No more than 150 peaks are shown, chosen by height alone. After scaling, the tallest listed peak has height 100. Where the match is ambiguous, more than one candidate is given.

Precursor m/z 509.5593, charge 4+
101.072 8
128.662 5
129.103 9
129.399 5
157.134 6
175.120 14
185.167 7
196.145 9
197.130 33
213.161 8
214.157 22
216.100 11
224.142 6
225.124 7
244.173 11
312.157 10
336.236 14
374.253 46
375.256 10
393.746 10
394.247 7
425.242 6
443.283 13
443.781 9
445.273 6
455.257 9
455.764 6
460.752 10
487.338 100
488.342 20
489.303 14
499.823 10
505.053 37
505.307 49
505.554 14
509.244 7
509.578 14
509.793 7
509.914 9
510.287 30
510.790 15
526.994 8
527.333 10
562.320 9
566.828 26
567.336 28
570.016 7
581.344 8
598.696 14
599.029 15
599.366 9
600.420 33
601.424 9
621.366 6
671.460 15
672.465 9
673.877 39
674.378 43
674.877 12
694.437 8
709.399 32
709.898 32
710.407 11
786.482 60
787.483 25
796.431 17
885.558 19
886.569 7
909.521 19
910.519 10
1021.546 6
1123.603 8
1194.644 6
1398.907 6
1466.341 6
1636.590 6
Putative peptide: QLSQLRPDVLVDAILAKR
ID confidence: confident
Chemical formula: C90H159N27O26
Theoretical neutral mass: 2034.1950 Da
Precursor mass error: +6.4 ppm
Intensity explained: 71%
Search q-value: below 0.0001
Measured neutral mass: 2034.208 Da
Matched peaks: 101.07 a1, 175.12 y1, 185.17 internal VL-CO, 213.16 internal VL, 214.16 a2, 216.10 internal SQ, 224.14 b2-H2O, 225.12 b2-NH3, 244.17 y4(2+), 312.16 b3-NH3, 336.24 y6(2+), 374.25 y3, 375.26 y3 13C, 393.75 y7(2+), 394.25 y7(2+) 13C, 425.24 internal PDVL, 443.28 y8(2+), 443.78 y8(2+) 13C, 460.75 b8-H2O(2+), 487.34 y4, 488.34 y4 13C, 489.30 y13(3+), 499.82 y9(2+), 505.05 prec-H2O(4+), 505.31 prec-NH3(4+), 505.55 prec-NH3(4+) 13C, 526.99 y14(3+), 527.33 y14(3+) 13C, 566.83 b10-H2O(2+), 598.70 y16(3+), 599.03 y16(3+) 13C, 599.37 y16(3+) 13C2, 600.42 y5, 601.42 y5 13C, 671.46 y6, 672.47 y6 13C, 673.88 b12-H2O(2+), 674.38 b12-NH3(2+), 674.88 b12-NH3(2+) 13C, 709.40 b6-NH3, 710.41 b6-NH3 13C, 786.48 y7, 787.48 y7 13C, 885.56 y8, 886.57 y8 13C

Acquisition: This sample is of Acididesulfobacillus acetoxydans origin. Acididesulfobacillus acetoxydans, an acidophilic sulfate reducer, was grown with nitrate or sulfate as electron acceptor to find enzymes of dissimilatory nitrate reduction to ammonium. Comparative proteomics of four biological replicates per condition was performed. The sample: strain: DSM 29876; material: cells; medium: anoxic basal medium with glycerol and yeast extract; time: mid-exponential phase; treatment: nitrate as electron acceptor (20 mM nitrate). Digestion: trypsin. Which instrument and fragmentation? Orbitrap Exploris 480 and HCD.